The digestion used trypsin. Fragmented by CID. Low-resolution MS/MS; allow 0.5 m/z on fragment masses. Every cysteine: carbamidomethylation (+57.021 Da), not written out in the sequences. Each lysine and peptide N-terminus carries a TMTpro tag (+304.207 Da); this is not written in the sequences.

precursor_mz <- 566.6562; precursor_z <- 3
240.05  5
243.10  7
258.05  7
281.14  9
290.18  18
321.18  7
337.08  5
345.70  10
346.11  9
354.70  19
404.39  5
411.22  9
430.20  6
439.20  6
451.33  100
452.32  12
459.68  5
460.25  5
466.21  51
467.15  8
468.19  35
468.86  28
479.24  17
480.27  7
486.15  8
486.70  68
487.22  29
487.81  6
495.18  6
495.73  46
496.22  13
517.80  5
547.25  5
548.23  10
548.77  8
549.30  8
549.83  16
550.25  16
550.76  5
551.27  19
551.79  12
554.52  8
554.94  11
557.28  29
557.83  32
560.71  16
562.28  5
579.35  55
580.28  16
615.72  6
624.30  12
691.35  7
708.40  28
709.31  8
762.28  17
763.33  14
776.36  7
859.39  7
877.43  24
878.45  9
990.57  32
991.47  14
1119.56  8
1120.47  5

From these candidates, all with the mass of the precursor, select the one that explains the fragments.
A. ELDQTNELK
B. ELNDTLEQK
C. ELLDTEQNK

B, sequence ELNDTLEQK.

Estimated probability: 99%
Labelled peaks: 451.33 y1, 579.35 y2, 290.18 y2^2, 708.40 y3, 354.70 y3^2, 411.22 y4^2, 547.25 b2, 776.36 b4, 877.43 b5, 439.20 b5^2, 990.57 b6, 495.73 b6^2, 1119.56 b7, 562.28 y2-17, 691.35 y3-17, 859.39 b5-18, 430.20 b5-18^2, 486.70 b6-18^2, 551.27 b7-18^2, 452.32 y1 M+1, 580.28 y2 M+1, 709.31 y3 M+1, 878.45 b5 M+1, 991.47 b6 M+1, 1120.47 b7 M+1